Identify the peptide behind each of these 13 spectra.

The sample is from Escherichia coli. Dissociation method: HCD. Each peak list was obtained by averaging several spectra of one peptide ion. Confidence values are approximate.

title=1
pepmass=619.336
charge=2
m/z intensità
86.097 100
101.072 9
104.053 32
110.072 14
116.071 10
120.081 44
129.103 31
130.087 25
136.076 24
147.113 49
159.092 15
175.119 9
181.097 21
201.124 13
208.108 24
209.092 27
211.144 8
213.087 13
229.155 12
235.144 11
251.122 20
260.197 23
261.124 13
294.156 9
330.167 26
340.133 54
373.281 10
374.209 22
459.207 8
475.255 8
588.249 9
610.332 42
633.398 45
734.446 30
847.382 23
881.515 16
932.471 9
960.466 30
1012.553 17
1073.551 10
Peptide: QPMFTPYLIK
Chance of being right: 0.99
Close rivals: none found
PTMs: none | Calculated mass: 1236.6577 Da | Cleavages seen: 7 of 9 | Protein match: 2',3'-cyclic-nucleotide 2'-phosphodiesterase/3'-nucleotidase (cpdB, P08331)
Matched peaks: 147.113 is y1; 260.197 is y2; 373.281 is y3; 633.398 is y5; 734.446 is y6; 881.515 is y7; 1012.553 is y8; 129.103 is y1-H2O; 130.087 is y1-NH3; 208.108 is b2-H2O; 209.092 is b2-NH3; 340.133 is b3-NH3; 588.249 is b5-NH3; 847.382 is b7-H2O; 960.466 is b8-H2O; 1073.551 is b9-H2O; 101.072 is a1; 610.332 is parent-H2O++; 261.124 is internal PY; 374.209 is internal PYL; 475.255 is internal TPYL; 86.097 is immonium L/I; 104.053 is immonium M; 120.081 is immonium F; 136.076 is immonium Y

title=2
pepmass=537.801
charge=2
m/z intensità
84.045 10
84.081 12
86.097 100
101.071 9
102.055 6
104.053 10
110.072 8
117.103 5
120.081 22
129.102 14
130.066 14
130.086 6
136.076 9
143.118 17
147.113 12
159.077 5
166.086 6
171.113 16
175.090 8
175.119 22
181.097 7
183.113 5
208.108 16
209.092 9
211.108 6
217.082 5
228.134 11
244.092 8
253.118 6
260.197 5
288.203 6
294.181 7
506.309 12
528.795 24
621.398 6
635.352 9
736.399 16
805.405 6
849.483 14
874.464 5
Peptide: QPITEAFIR
Chance of being right: 0.99
Close rivals: none found
PTMs: none | Calculated mass: 1073.5869 Da | Cleavages seen: 6 of 8
Matched peaks: 175.119 is y1; 288.203 is y2; 506.309 is y4; 635.352 is y5; 736.399 is y6; 849.483 is y7; 208.108 is b2-H2O; 209.092 is b2-NH3; 101.071 is a1; 528.795 is parent-H2O++; 84.045 is immonium E-H2O; 86.097 is immonium L/I; 102.055 is immonium E; 120.081 is immonium F

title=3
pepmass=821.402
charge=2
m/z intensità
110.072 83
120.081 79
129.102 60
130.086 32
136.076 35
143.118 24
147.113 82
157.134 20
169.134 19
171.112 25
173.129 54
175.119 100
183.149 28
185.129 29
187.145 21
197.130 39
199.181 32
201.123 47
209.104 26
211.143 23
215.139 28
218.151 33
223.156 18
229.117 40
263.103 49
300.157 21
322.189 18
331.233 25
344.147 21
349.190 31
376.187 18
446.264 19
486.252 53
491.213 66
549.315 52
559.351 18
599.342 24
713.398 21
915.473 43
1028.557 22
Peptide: Q[Gln->pyro-Glu]LLTDNM[Oxidation]DILHAMK
Chance of being right: 0.90
Close rivals: none found
PTMs: cyclisation to pyroglutamate on Q1 and oxidation on M7 | Calculated mass: 1640.7902 Da | Cleavages seen: 4 of 13 | Protein match: ATP-dependent zinc metalloprotease FtsH (ftsH, P0AAI3)
Matched peaks: 147.113 is y1; 349.190 is y3; 486.252 is y4; 599.342 is y5; 129.102 is y1-H2O; 130.086 is y1-NH3; 197.130 is a2; 322.189 is internal LHA; 110.072 is immonium H

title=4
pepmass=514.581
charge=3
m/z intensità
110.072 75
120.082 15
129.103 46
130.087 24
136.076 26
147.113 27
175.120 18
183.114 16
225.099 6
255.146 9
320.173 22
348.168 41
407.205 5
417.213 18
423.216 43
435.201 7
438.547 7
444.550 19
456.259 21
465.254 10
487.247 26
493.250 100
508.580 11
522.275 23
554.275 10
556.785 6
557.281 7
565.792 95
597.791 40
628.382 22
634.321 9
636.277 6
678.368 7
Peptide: Q[Gln->pyro-Glu]VHSNSFM[Oxidation]RPSPR
Chance of being right: 0.90
Close rivals: none found
PTMs: cyclisation to pyroglutamate on Q1 and oxidation on M8 | Calculated mass: 1540.7205 Da | Cleavages seen: 6 of 12 | Protein match: Cell shape-determining protein MreB (mreB, P0A9X4)
Matched peaks: 175.120 is y1; 456.259 is y4; 554.275 is y9++; 597.791 is y10++; 444.550 is y11+++; 348.168 is b3; 435.201 is b4; 636.277 is b6; 255.146 is y2-NH3; 522.275 is y9-CH4SO++; 565.792 is y10-CH4SO++; 183.114 is a2; 320.173 is a3; 407.205 is a4; 493.250 is parent-CH4SO+++; 508.580 is parent-H2O+++; 110.072 is immonium H; 120.082 is immonium F

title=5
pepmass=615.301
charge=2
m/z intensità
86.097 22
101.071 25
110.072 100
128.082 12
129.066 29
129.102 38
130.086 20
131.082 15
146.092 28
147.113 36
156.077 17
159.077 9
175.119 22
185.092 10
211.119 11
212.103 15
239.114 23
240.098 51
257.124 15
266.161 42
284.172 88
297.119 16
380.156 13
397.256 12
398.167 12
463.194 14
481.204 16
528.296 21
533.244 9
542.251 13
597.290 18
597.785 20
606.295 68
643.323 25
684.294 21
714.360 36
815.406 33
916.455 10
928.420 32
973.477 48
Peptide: QQGTTADMIHK
Chance of being right: 0.99
Close rivals: none found
PTMs: none | Calculated mass: 1228.5870 Da | Cleavages seen: 9 of 10 | Protein match: Oxaloacetate tautomerase YcgM (ycgM, P76004)
Matched peaks: 147.113 is y1; 284.172 is y2; 397.256 is y3; 528.296 is y4; 643.323 is y5; 714.360 is y6; 815.406 is y7; 916.455 is y8; 973.477 is y9; 257.124 is b2; 542.251 is b10++; 129.102 is y1-H2O; 130.086 is y1-NH3; 266.161 is y2-H2O; 239.114 is b2-H2O; 240.098 is b2-NH3; 297.119 is b3-NH3; 398.167 is b4-NH3; 684.294 is b7-H2O; 928.420 is b9-H2O; 533.244 is b10-H2O++; 101.071 is a1; 606.295 is parent-H2O++; 131.082 is internal GT-CO; 159.077 is internal GT; 86.097 is immonium L/I; 110.072 is immonium H

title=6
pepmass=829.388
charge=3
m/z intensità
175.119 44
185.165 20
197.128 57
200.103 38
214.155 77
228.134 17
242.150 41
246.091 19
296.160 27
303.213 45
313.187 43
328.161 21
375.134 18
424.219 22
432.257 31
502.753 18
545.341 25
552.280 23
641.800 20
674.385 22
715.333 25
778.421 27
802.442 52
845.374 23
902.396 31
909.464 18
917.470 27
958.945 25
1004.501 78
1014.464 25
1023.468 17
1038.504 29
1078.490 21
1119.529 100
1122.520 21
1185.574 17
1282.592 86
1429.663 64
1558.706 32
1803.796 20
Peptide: QLAQQLN[Deamidated]MEFYDSDQEIEKR
Chance of being right: 0.95
Close rivals: none found
PTMs: deamidation on N7 | Calculated mass: 2485.1431 Da | Cleavages seen: 16 of 19 | Protein match: Shikimate kinase 1 (aroK, P0A6D7)
Matched peaks: 175.119 is y1; 303.213 is y2; 432.257 is y3; 545.341 is y4; 674.385 is y5; 802.442 is y6; 917.470 is y7; 1004.501 is y8; 502.753 is y8++; 1119.529 is y9; 1282.592 is y10; 641.800 is y10++; 1429.663 is y11; 715.333 is y11++; 1558.706 is y12; 845.374 is y13++; 1023.468 is y16++; 242.150 is b2; 313.187 is b3; 1014.464 is y16-H2O++; 1078.490 is y17-H2O++; 296.160 is b3-NH3; 424.219 is b4-NH3; 552.280 is b5-NH3; 214.155 is a2; 200.103 is internal AQ; 328.161 is internal AQQ

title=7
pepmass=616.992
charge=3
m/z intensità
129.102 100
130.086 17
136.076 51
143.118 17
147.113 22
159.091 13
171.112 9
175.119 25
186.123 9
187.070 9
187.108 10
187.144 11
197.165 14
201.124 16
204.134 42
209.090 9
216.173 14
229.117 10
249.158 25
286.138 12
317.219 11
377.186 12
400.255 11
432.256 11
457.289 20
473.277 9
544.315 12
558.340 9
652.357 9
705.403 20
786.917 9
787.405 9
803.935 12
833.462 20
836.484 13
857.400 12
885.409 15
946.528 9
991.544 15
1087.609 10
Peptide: QPVSASDFALQFTPGKR
Chance of being right: 0.90
Close rivals: none found
PTMs: none | Calculated mass: 1847.9530 Da | Cleavages seen: 5 of 16 | Protein match: Adenine deaminase (ade, P31441)
Matched peaks: 175.119 is y1; 457.289 is y4; 558.340 is y5; 705.403 is y6; 833.462 is y7; 209.090 is b2-NH3; 885.409 is b9-H2O; 377.186 is internal QFT

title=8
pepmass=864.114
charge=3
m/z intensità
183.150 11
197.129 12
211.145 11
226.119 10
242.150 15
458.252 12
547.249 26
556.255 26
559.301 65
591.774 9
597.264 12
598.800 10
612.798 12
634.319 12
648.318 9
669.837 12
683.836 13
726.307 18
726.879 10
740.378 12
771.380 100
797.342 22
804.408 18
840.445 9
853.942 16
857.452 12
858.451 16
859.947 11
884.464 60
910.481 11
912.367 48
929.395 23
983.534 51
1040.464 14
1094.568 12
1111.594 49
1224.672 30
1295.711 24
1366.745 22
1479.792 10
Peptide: Q[Gln->pyro-Glu]RAEEEADKAIAALQVLPDTPWR
Chance of being right: 0.99
Close rivals: none found
PTMs: cyclisation to pyroglutamate on Q1 | Calculated mass: 2589.3187 Da | Cleavages seen: 15 of 22 | Protein match: Octaprenyl diphosphate synthase (ispB, P0AD57)
Matched peaks: 458.252 is y3; 559.301 is y4; 771.380 is y6; 884.464 is y7; 983.534 is y8; 1111.594 is y9; 1224.672 is y10; 1295.711 is y11; 1366.745 is y12; 597.264 is b5; 726.307 is b6; 797.342 is b7; 912.367 is b8; 1040.464 is b9; 556.255 is b10++; 612.798 is b11++; 648.318 is b12++; 683.836 is b13++; 740.378 is b14++; 804.408 is b15++; 853.942 is b16++; 910.481 is b17++; 1094.568 is y9-NH3; 547.249 is b10-H2O++; 858.451 is parent-NH3+++; 183.150 is internal LP-CO; 211.145 is internal LP; 242.150 is internal LQ

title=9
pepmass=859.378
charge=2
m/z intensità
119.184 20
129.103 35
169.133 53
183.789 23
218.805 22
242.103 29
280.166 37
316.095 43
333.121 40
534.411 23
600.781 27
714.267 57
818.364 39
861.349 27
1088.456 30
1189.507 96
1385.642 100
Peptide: QGM[Oxidation]PVTVQFGDEAGHE
Chance of being right: 0.90
Close rivals: none found
PTMs: oxidation on M3 | Calculated mass: 1716.7413 Da | Cleavages seen: 5 of 15 | Protein match: UPF0194 membrane protein YbhG (ybhG, P75777)
Matched peaks: 714.267 is y7; 861.349 is y8; 1088.456 is y10; 1189.507 is y11; 1385.642 is y13; 333.121 is b3; 316.095 is b3-NH3

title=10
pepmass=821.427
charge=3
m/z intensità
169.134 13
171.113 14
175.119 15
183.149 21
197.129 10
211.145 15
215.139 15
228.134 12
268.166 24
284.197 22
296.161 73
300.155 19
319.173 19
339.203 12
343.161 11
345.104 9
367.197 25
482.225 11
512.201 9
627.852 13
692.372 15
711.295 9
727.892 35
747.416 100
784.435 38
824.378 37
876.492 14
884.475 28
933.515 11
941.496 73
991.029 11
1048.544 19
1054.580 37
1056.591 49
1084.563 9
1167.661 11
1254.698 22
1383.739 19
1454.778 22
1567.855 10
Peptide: Q[Gln->pyro-Glu]ALADDNLALAESLLGHPFAISGR
Chance of being right: 0.99
Close rivals: none found
PTMs: cyclisation to pyroglutamate on Q1 | Calculated mass: 2461.2601 Da | Cleavages seen: 17 of 23 | Protein match: Bifunctional riboflavin kinase/FMN adenylyltransferase (ribF, P0AG40)
Matched peaks: 175.119 is y1; 319.173 is y3; 747.416 is y7; 884.475 is y8; 941.496 is y9; 1054.580 is y10; 1167.661 is y11; 1254.698 is y12; 627.852 is y12++; 1383.739 is y13; 692.372 is y13++; 1454.778 is y14; 727.892 is y14++; 1567.855 is y15; 784.435 is y15++; 876.492 is y17++; 933.515 is y18++; 991.029 is y19++; 1048.544 is y20++; 296.161 is b3; 367.197 is b4; 482.225 is b5; 711.295 is b7; 824.378 is b8; 268.166 is a3; 339.203 is a4; 171.113 is internal LG; 228.134 is internal NL; 284.197 is internal LLG; 300.155 is internal LAD; 343.161 is internal DNL; 345.104 is internal DDN

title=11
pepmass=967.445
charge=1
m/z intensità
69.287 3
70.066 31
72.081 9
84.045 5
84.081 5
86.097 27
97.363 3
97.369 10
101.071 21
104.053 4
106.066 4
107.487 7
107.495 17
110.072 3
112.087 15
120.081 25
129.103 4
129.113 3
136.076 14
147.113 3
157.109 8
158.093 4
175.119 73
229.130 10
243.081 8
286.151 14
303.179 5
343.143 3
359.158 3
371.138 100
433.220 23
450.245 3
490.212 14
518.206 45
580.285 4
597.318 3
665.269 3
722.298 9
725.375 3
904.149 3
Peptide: Q[Gln->pyro-Glu]MQFFGAR
Chance of being right: 0.99
Close rivals: none found
PTMs: cyclisation to pyroglutamate on Q1 | Calculated mass: 966.4382 Da | Cleavages seen: 6 of 7
Matched peaks: 175.119 is y1; 303.179 is y3; 450.245 is y4; 597.318 is y5; 725.375 is y6; 243.081 is b2; 371.138 is b3; 518.206 is b4; 665.269 is b5; 722.298 is b6; 157.109 is y1-H2O; 433.220 is y4-NH3; 580.285 is y5-NH3; 84.045 is a1; 343.143 is a3; 490.212 is a4; 101.071 is immonium Q; 104.053 is immonium M; 112.087 is immonium R-NH3; 120.081 is immonium F; 129.113 is immonium R

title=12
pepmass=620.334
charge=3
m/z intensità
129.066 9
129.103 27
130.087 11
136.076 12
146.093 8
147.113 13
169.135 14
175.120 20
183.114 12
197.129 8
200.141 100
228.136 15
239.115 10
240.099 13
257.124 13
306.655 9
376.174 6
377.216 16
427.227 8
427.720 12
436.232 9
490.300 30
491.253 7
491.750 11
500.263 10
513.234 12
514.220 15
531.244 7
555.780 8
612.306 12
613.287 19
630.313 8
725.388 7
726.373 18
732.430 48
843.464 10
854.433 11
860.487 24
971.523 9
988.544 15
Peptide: QQHHVLQQQLELTTR
Chance of being right: 0.99
Close rivals: none found
PTMs: none | Calculated mass: 1857.9809 Da | Cleavages seen: 9 of 14 | Protein match: Uncharacterized protein YfhG (yfhG, P0AD44)
Matched peaks: 175.120 is y1; 377.216 is y3; 490.300 is y4; 732.430 is y6; 860.487 is y7; 988.544 is y8; 257.124 is b2; 531.244 is b4; 630.313 is b5; 436.232 is b7++; 500.263 is b8++; 843.464 is y7-NH3; 971.523 is y8-NH3; 239.115 is b2-H2O; 240.099 is b2-NH3; 376.174 is b3-H2O; 513.234 is b4-H2O; 514.220 is b4-NH3; 612.306 is b5-H2O; 613.287 is b5-NH3; 306.655 is b5-H2O++; 725.388 is b6-H2O; 726.373 is b6-NH3; 854.433 is b7-NH3; 427.227 is b7-H2O++; 427.720 is b7-NH3++; 491.253 is b8-H2O++; 491.750 is b8-NH3++; 555.780 is b9-NH3++

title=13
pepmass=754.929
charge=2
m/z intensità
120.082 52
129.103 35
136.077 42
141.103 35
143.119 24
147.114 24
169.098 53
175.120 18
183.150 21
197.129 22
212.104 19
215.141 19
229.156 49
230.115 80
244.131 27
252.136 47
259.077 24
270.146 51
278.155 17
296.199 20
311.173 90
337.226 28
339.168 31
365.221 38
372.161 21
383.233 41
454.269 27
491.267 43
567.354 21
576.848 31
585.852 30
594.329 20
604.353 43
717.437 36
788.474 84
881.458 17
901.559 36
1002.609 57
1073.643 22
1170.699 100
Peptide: Q[Gln->pyro-Glu]GAVPATIAIIGGVMK
Chance of being right: 0.99
Close rivals: none found
PTMs: cyclisation to pyroglutamate on Q1 | Calculated mass: 1507.8432 Da | Cleavages seen: 10 of 15 | Protein match: Pseudouridine-5'-phosphate glycosidase (psuG, P33025)
Matched peaks: 147.114 is y1; 278.155 is y2; 491.267 is y5; 604.353 is y6; 717.437 is y7; 788.474 is y8; 901.559 is y9; 1002.609 is y10; 1073.643 is y11; 1170.699 is y12; 585.852 is y12++; 339.168 is b4; 129.103 is y1-H2O; 576.848 is y12-H2O++; 212.104 is a3; 311.173 is a4; 252.136 is internal PAT-H2O; 270.146 is internal PAT; 383.233 is internal PATI; 454.269 is internal PATIA; 567.354 is internal PATIAI